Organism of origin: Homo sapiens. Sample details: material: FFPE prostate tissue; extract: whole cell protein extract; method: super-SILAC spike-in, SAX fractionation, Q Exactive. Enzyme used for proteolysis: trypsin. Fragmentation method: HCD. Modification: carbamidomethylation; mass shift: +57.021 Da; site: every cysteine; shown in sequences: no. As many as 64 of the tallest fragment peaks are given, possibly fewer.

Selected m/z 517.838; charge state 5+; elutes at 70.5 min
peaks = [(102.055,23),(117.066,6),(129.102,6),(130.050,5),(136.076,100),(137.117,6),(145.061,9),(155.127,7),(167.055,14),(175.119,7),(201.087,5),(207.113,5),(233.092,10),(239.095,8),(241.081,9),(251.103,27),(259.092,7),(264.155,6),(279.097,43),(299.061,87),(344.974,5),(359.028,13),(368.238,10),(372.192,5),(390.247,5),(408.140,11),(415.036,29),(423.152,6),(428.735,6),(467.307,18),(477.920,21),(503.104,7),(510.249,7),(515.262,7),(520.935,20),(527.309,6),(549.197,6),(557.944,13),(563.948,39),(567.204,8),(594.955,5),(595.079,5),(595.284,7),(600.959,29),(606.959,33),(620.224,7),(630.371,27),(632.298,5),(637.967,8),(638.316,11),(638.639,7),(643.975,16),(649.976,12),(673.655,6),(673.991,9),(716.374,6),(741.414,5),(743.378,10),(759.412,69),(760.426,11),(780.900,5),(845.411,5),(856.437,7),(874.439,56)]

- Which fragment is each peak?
  y1: 175.12
y3: 390.25
y4: 527.31
y4²⁺: 264.16
y6: 743.38
y6²⁺: 372.19
y7²⁺: 428.74
y11²⁺: 716.37
y11³⁺: 477.92
y12²⁺: 780.90
y12³⁺: 520.94
y13²⁺: 845.41
y13³⁺: 563.95
y14³⁺: 606.96
y15³⁺: 649.98
y16³⁺: 673.66
b2: 145.06
b6: 567.20
b6-H2O: 549.20
b7-H2O: 620.22
a2: 117.07
internal-YGSD: 423.15
immonium E: 102.06
immonium Y: 136.08
y16³⁺ iso1: 673.99

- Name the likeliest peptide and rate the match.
  1. GSYGSDAEEEEYRQQLSEHSKR	0.99

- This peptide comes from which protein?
  Tight junction protein 2 (TJP2, Q9UDY2), residues 1155 to 1176.

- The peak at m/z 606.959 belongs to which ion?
  At m/z 606.959: y14³⁺, corresponding to the last 14 residues (EEEYRQQLSEHSKR), charge 3+.

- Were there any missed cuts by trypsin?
  Cleavage was missed after R13 and K21, for a total of 2.

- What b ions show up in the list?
  b2 and b6.